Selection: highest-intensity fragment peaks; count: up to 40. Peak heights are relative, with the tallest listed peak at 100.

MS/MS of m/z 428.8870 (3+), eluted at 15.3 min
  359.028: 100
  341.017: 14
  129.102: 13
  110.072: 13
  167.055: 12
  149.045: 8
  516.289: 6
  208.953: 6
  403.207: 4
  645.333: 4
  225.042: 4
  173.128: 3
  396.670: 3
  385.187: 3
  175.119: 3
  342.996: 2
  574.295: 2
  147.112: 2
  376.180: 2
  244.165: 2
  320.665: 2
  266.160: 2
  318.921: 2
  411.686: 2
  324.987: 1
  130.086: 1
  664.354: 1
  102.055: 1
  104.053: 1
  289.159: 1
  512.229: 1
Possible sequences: {"HKMDKEINNR": "99%"}
Modified residues: none
Formula: C52H89N19O17S
Theoretical neutral mass: 1283.6405 Da
Matched intensity: 20%
Bond coverage: 8 of 9
Taxon: Mus musculus
Peak assignments:
  102.055 immonium E
  104.053 immonium M
  110.072 immonium H
  175.119 y1
  266.160 b2
  289.159 y2
  320.665 b5(2+)
  376.180 b6-H2O(2+)
  385.187 b6(2+)
  403.207 y3
  512.229 b4
  516.289 y4
  574.295 y9(2+)
  645.333 y5

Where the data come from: Taxon: Mus musculus. Experimental condition: genotype: wild type; material: intestine; extract: integral membrane fraction (carbonate-extracted); time: adult. The protease used was trypsin.